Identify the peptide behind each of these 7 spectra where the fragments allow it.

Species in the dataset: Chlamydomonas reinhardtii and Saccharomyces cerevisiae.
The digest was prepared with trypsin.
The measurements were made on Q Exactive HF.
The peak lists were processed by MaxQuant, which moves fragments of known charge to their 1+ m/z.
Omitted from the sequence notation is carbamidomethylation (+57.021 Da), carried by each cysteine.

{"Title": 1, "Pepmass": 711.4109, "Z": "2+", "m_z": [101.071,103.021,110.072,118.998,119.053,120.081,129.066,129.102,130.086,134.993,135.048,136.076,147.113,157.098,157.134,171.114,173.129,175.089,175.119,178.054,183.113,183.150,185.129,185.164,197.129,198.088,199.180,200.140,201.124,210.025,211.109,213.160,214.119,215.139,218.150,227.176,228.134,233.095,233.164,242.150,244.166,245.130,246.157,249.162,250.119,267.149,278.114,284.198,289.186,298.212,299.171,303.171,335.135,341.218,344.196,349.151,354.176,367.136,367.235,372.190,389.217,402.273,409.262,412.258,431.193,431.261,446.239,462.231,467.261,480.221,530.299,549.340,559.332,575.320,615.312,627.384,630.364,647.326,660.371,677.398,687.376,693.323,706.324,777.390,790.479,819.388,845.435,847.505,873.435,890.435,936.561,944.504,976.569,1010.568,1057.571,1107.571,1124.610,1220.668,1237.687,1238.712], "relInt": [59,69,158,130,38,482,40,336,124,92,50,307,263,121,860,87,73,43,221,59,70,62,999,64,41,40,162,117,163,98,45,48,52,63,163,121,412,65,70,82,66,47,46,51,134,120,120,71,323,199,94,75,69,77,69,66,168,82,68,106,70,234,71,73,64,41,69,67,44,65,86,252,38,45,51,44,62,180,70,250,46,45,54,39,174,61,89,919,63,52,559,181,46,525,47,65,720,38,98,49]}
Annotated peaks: 147.113 is y(1) +K | 218.150 is y(2) +A | 289.186 is y(3) +A | 402.273 is y(4) +L | 549.340 is y(5) +F | 677.398 is y(6) +Q | 790.479 is y(7) +L | 847.505 is y(8) +G | 1010.568 is y(9) +Y | 1124.610 is y(10) +N | 1237.687 is y(11) +I | 185.129 is b(2) +AL | 298.212 is b(3) +I | 412.258 is b(4) +N | 575.320 is b(5) +Y | 129.102 is y(1)-H2O | 130.086 is y(1)-NH3 | 200.140 is y(2)-H2O | 201.124 is y(2)-NH3 | 660.371 is y(6)-NH3 | 1220.668 is y(11)-NH3 | 615.312 is b(6)-NH3 | 157.134 is a(2) | 171.114 is GL internal | 199.180 is LI-CO internal | 227.176 is LI internal | 228.134 is IN internal | 242.150 is LQ internal | 250.119 is NY-CO internal | 278.114 is NY internal | 299.171 is GLQ internal | 335.135 is NYG internal | 341.218 is LIN internal | 389.217 is LQF internal | 446.239 is GLQF internal | 101.071 is imm Q | 120.081 is imm F | 136.076 is imm Y
Suggested sequence: ALINYGLQFLAAK
P(correct): 99%
Next best: none in contention

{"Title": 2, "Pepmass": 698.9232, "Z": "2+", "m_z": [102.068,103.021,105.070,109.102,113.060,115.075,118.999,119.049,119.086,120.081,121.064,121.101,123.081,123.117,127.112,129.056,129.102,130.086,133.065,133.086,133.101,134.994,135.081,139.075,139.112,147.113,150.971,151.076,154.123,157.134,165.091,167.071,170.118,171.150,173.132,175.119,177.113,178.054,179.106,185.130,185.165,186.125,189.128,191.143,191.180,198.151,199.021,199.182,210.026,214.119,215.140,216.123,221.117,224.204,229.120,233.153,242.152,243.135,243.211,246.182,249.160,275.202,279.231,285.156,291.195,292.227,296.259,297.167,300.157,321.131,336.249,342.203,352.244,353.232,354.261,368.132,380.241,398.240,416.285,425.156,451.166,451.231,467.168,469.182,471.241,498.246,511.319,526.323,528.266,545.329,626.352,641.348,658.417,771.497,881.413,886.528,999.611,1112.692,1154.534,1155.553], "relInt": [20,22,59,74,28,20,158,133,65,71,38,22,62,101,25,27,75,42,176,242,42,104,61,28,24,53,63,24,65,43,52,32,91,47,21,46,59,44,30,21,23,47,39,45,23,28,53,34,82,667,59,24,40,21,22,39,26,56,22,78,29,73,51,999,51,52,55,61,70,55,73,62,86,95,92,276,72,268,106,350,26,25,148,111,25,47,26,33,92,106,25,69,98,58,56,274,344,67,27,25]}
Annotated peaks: 147.113 is y(1) +K | 246.182 is y(2) +V | 416.285 is y(4) +GI | 545.329 is y(5) +E | 658.417 is y(6) +I | 771.497 is y(7) +L | 886.528 is y(8) +D | 999.611 is y(9) +I | 1112.692 is y(10) +L | 214.119 is b(2) +(carb)-GL | 285.156 is b(3) +A | 398.240 is b(4) +L | 511.319 is b(5) +I | 626.352 is b(6) +D | 129.102 is y(1)-H2O | 130.086 is y(1)-NH3 | 186.125 is a(2) | 300.157 is IEG internal | 342.203 is LID internal
Suggested sequence: (carb)-GLALIDLIEGIVK
P(correct): 85%
Next best: anything else [15%]

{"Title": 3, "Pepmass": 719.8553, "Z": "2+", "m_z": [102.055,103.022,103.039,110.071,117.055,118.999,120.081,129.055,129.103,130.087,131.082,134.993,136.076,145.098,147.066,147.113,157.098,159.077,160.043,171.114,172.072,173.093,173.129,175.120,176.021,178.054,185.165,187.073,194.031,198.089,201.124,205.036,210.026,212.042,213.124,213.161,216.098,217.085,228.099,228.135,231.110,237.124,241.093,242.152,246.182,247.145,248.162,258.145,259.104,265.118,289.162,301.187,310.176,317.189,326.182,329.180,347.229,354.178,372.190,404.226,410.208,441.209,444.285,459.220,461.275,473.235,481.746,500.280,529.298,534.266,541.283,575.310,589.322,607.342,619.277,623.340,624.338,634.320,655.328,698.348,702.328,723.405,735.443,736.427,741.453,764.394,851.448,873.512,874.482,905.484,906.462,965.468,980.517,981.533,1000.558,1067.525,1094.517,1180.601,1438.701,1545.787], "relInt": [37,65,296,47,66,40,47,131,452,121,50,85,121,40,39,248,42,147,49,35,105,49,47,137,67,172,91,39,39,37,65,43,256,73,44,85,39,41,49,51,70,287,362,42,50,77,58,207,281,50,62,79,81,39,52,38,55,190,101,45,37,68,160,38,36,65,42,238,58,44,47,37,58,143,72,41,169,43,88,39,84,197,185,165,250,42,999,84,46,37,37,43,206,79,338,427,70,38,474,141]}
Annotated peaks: 175.120 is y(1) +R | 404.226 is y(4) +ASA | 541.283 is y(5) +H | 655.328 is y(6) +N | 851.448 is y(8) +PV | 1067.525 is y(10) +SE | 534.266 is y(10)^2 | 1180.601 is y(11) +L | 634.320 is y(12)^2 +S | 172.072 is b(2) +(carb)-GA | 259.104 is b(3) +S | 372.190 is b(4) +L | 459.220 is b(5) +S | 481.746 is y(9)-H2O^2 | 241.093 is b(3)-H2O | 354.178 is b(4)-H2O | 441.209 is b(5)-H2O | 231.110 is a(3) | 1438.701 is precursor | 102.055 is imm E | 110.071 is imm H
Suggested sequence: (carb)-GASLSEPVNHASAR
P(correct): 70%
Next best: anything else [30%]

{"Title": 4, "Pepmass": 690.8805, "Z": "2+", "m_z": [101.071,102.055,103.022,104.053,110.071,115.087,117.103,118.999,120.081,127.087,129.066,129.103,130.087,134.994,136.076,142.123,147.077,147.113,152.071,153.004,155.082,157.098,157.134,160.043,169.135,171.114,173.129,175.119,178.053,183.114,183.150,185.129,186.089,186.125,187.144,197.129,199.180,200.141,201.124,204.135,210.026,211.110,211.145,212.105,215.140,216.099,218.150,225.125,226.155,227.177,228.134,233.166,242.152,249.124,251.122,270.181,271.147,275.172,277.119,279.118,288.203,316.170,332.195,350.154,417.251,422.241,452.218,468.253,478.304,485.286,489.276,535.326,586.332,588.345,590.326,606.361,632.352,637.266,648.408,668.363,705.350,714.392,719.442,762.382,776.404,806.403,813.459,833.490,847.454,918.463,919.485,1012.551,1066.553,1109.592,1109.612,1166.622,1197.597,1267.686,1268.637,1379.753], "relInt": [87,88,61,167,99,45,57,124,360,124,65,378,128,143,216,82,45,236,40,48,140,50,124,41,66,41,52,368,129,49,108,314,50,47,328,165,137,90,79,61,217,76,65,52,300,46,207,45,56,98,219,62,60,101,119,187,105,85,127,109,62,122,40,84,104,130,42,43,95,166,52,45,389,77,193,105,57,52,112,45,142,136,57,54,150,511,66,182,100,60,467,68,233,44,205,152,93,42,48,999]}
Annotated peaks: 147.113 is y(1) +K | 218.150 is y(2) +A | 478.304 is y(4) +FI | 606.361 is y(5) +Q | 719.442 is y(6) +I | 833.490 is y(7) +N | 417.251 is y(7)^2 | 1109.592 is y(9) +P(ox)Y | 1166.622 is y(10) +G | 1267.686 is y(11) +T | 215.140 is b(2) +IT | 129.103 is y(1)-H2O | 130.087 is y(1)-NH3 | 200.141 is y(2)-H2O | 201.124 is y(2)-NH3 | 197.129 is b(2)-H2O | 187.144 is a(2) | 332.195 is FIA internal | 101.071 is imm Q | 120.081 is imm F | 136.076 is imm Y
Suggested sequence: ITGP(ox)YNIQFIAK
P(correct): 60%
Next best: anything else [40%]

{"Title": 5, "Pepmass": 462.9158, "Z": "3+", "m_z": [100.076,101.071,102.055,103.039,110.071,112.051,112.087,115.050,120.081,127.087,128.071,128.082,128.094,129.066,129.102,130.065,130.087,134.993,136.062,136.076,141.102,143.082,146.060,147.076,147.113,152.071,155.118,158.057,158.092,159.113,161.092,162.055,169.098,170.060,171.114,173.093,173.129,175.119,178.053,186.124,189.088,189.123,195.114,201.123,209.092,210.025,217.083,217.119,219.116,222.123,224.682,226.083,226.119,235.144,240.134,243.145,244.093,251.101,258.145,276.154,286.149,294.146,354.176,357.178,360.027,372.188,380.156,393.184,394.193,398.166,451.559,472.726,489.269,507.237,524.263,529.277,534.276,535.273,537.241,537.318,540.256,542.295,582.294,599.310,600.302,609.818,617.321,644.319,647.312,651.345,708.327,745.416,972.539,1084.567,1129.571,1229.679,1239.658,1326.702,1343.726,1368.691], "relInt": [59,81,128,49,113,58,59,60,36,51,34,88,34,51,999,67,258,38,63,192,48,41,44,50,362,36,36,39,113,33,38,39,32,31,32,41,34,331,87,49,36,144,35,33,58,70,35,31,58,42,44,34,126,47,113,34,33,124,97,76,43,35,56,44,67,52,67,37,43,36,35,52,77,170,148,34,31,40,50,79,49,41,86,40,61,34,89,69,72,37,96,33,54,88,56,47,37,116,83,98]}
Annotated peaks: 147.113 is y(1) +K | 276.154 is y(2) +E | 489.269 is y(4) +NV | 617.321 is y(5) +Q | 745.416 is y(6) +K | 972.539 is y(8) +LN | 1229.679 is y(10) +KE | 158.057 is b(1) +(carb)-N | 286.149 is b(2) +K | 129.102 is y(1)-H2O | 130.087 is y(1)-NH3 | 258.145 is y(2)-H2O | 599.310 is y(5)-H2O | 600.302 is y(5)-NH3 | 1084.567 is y(9)-NH3 | 542.295 is y(9)-H2O^2 | 398.166 is b(3)-NH3 | 101.071 is imm Q | 102.055 is imm E
Suggested sequence: (carb)-NKELNKQNVEK
P(correct): 45%
Next best: NKELNK(carb)QNVEK [25%]; anything else [30%]

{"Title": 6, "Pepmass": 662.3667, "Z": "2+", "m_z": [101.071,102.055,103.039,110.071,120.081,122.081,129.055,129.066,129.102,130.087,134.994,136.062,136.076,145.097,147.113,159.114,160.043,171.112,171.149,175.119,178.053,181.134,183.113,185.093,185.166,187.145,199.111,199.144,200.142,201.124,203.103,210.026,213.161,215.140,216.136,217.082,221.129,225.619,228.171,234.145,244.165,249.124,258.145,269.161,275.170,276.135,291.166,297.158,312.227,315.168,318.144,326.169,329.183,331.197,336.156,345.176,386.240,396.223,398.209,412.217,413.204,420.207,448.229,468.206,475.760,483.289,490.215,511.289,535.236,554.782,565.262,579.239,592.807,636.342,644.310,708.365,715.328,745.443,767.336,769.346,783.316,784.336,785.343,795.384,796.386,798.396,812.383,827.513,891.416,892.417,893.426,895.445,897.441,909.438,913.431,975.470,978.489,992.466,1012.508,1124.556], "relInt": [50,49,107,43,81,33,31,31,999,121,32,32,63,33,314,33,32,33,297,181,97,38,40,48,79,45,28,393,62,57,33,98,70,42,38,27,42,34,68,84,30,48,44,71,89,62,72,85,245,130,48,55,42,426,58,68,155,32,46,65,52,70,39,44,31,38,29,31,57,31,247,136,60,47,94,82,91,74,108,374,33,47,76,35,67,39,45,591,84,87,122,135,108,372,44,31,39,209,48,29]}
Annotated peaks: 147.113 is y(1) +K | 234.145 is y(2) +S | 291.166 is y(3) +G | 420.207 is y(4) +E | 535.236 is y(5) +D | 785.343 is y(7) +P(ox)H | 913.431 is y(8) +K | 1012.508 is y(9) +V | 199.144 is b(2) +VV | 312.227 is b(3) +I | 129.102 is y(1)-H2O | 130.087 is y(1)-NH3 | 216.136 is y(2)-H2O | 767.336 is y(7)-H2O | 554.782 is y(10)-NH3^2 | 181.134 is b(2)-H2O | 171.149 is a(2) | 102.055 is imm E | 110.071 is imm H
Suggested sequence: VVIVKP(ox)HDEGSK
P(correct): 60%
Next best: VVIVKPH(ox)DEGSK [10%]; anything else [30%]

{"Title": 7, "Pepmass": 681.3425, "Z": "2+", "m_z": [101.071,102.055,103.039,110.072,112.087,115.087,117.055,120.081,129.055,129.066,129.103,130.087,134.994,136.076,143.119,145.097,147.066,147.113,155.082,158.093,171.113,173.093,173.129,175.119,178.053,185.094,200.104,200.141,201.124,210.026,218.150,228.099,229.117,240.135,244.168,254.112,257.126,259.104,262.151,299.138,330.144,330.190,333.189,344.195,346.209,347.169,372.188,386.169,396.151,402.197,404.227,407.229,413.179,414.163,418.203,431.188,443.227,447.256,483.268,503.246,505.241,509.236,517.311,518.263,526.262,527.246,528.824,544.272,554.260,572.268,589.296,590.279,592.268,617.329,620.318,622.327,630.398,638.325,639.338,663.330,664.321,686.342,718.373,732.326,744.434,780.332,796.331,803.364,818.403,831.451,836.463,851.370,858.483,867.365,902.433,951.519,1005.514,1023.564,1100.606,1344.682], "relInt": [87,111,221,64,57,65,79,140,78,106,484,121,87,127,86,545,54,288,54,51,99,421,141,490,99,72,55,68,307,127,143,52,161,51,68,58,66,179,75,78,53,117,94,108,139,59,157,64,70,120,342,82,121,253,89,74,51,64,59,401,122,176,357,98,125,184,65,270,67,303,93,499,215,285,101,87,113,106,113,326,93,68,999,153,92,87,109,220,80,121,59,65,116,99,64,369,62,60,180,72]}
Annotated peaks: 175.119 is y(1) +R | 262.151 is y(2) +S | 333.189 is y(3) +A | 518.263 is y(6) +GAG | 589.296 is y(7) +A | 818.403 is y(10) +GTA | 173.093 is b(2) +TA | 402.197 is b(5) +AGT | 544.272 is b(7) +AA | 158.093 is y(1)-NH3 | 572.268 is y(7)-NH3 | 372.188 is y(9)-H2O^2 | 155.082 is b(2)-H2O | 526.262 is b(7)-H2O | 145.097 is a(2) | 112.087 is imm R-NH3
Suggested sequence: TAAGTAAGTAAGAGASR
P(correct): 99%
Next best: none in contention